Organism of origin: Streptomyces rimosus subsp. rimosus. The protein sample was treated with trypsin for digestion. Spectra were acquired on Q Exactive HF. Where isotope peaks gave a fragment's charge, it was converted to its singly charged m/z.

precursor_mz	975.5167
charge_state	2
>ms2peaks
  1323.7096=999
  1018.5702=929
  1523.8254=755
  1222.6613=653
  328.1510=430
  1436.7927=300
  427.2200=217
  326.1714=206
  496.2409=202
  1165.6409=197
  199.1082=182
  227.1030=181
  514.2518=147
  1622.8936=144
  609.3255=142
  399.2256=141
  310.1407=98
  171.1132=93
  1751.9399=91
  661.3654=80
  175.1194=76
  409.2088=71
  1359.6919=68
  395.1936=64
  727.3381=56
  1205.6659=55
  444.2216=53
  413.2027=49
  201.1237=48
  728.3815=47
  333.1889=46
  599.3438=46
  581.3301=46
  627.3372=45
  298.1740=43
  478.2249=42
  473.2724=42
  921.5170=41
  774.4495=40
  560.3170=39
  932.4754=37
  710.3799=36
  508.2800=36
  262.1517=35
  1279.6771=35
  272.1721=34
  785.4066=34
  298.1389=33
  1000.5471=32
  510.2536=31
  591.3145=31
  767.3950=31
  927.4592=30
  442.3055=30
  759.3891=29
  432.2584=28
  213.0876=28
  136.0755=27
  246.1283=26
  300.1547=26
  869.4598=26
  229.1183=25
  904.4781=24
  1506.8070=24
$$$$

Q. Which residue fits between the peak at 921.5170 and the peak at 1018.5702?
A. Here the gap is 97.0532, a match for proline (P) with its residue mass of 97.0528.

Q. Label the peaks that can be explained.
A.
a2	171.11
y1	175.12
b2	199.11
SI internal	201.12
PE internal	227.10
EV internal	229.12
y2	262.15
a3	300.15
b3-H2O	310.14
PEV internal	326.17
b3	328.15
y3	333.19
a4	399.23
b4-H2O	409.21
PEVS internal	413.20
b4	427.22
y4	432.26
b5-H2O	496.24
b5	514.25
y5	560.32
a6	599.34
b6-H2O	609.33
b6	627.34
y6	661.37
b7-H2O	710.38
b7	728.38
b8-H2O	767.40
y7	774.45
b8	785.41
a9	904.48
y8	921.52
b9	932.48
y9	1018.57
y10	1165.64
y11	1222.66
y12	1323.71
y13	1436.79
y14-NH3	1506.81
y14	1523.83
y15	1622.89
y16	1751.94

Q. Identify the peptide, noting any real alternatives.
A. {"TPEVSITGFPFLTQVASR": "almost certain, 99%"}

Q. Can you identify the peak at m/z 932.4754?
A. The identity of the m/z 932.4754 peak is b9: the first 9 residues (TPEVSITGF), charge 1+.

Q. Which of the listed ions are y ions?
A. y1, y2, y3, y4, y5, y6, y7, y8, y9, y10, y11, y12, y13, y14, y15 and y16.

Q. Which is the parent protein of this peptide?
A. DUF2993 domain-containing protein (SRIMR7_16600, A0ABY3Z0Z5), residues 46 to 63.